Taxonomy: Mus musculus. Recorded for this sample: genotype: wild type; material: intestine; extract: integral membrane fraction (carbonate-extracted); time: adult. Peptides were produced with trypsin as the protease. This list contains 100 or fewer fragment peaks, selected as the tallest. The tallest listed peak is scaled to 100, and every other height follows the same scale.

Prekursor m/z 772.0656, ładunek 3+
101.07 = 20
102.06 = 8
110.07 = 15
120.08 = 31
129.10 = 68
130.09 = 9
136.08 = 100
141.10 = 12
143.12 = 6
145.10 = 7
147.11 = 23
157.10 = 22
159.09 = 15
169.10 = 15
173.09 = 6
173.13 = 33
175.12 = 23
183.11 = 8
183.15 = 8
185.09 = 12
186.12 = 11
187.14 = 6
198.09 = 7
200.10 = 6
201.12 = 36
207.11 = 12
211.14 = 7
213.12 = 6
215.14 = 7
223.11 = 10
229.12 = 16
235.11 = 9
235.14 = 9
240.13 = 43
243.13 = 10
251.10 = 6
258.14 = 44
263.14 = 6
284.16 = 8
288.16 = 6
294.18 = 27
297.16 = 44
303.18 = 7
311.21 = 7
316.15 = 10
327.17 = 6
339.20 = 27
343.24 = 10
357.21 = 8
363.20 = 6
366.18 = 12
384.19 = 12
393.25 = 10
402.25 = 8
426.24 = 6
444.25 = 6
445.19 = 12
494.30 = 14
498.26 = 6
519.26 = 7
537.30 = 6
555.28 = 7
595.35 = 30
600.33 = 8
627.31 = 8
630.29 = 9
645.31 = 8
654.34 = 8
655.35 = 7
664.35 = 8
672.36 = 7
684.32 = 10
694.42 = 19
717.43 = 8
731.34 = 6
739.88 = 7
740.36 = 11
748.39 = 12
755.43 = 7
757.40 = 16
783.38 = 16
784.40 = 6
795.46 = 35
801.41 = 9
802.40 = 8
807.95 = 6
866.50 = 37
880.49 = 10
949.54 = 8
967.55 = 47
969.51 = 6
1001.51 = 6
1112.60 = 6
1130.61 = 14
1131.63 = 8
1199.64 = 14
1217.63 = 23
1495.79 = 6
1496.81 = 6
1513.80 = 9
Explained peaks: 147.11: y1 | 294.18: y2 | 393.25: y3 | 494.30: y4 | 595.35: y5 | 694.42: y6 | 795.46: y7 | 866.50: y8 | 967.55: y9 | 1130.61: y10 | 1217.63: y11 | 1513.80: y14 | 757.40: y14++ | 157.10: b2 | 258.14: b3 | 357.21: b4 | 444.25: b5 | 672.36: b7 | 801.41: b8 | 130.09: y1-NH3 | 949.54: y9-H2O | 1112.60: y10-H2O | 1199.64: y11-H2O | 600.33: y11-H2O++ | 664.35: y12-H2O++ | 1495.79: y14-H2O | 748.39: y14-H2O++ | 240.13: b3-H2O | 339.20: b4-H2O | 426.24: b5-H2O | 654.34: b7-H2O | 783.38: b8-H2O | 129.10: a2 | 141.10: int PA-CO | 145.10: int TA-CO | 169.10: int PA | 173.09: int TA | 173.13: int VT-CO | 183.11: int VT-H2O | 200.10: int AQ | 201.12: int VT | 223.11: int SY-CO | 229.12: int DL | 251.10: int SY | 288.16: int TVS | 297.16: int PAQ | 316.15: int SDL | 384.19: int PAQS | 445.19: int SDLE | 101.07: Imm-Q | 102.06: Imm-E | 120.08: Imm-F | 136.08: Imm-Y
Peptide call: GVTVSDLEPAQSYTATVTTVFK
Estimated confidence: firm, 99%
PTMs: none
Elemental formula: C103H164N24O36
Monoisotopic mass: 2313.1740 Da
Precursor mass error: +0.4 ppm
Intensity explained: 72%
Bond coverage: 17 of 21
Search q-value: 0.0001
Source protein: Receptor-type tyrosine-protein phosphatase H (Ptprh, E9Q0N2)
Precursor neutral mass: 2313.175 Da
Order not shown by the fragments: G1-V2, D6-L7, P9-Q11